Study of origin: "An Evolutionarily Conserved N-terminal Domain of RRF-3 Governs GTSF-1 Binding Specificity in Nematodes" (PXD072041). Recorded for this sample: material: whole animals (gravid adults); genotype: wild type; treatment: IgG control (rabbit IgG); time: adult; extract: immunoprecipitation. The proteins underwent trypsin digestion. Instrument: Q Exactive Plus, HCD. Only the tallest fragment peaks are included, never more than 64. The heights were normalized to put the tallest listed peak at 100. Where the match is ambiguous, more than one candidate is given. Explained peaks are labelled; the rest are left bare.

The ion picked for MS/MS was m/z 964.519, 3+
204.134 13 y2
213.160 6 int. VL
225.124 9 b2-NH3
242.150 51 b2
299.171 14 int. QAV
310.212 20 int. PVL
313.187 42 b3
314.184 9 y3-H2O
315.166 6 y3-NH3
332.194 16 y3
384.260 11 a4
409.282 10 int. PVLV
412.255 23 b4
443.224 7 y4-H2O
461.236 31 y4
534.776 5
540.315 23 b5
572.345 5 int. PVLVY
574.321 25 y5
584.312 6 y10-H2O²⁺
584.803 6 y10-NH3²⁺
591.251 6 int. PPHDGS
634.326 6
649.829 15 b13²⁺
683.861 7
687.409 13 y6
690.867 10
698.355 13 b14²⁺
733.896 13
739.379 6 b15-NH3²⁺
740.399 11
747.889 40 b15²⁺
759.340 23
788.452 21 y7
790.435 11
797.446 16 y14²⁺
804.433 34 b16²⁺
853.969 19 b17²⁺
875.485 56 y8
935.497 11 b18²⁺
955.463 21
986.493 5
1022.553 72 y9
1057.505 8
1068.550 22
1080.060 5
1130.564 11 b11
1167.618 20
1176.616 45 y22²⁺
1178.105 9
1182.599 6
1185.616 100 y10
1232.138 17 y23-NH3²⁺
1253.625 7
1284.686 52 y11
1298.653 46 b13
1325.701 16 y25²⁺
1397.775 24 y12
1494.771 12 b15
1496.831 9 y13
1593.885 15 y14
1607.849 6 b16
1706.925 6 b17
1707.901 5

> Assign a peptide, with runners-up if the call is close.
LQAVQPPHDGSPAPVLVYFSTLLEQGK (99%)

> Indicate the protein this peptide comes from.
Clathrin heavy chain (WBGene00272192, A0A2A6BAN3, Pristionchus pacificus), residues 398 to 424.

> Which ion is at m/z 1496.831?
What appears at m/z 1496.831 is y13, namely the last 13 residues (VLVYFSTLLEQGK), charge 1+.

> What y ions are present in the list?
y2, y3, y4, y5, y6, y7, y8, y9, y10, y11, y12, y13, y14, y22 and y25.

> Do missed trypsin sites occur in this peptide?
No site was missed.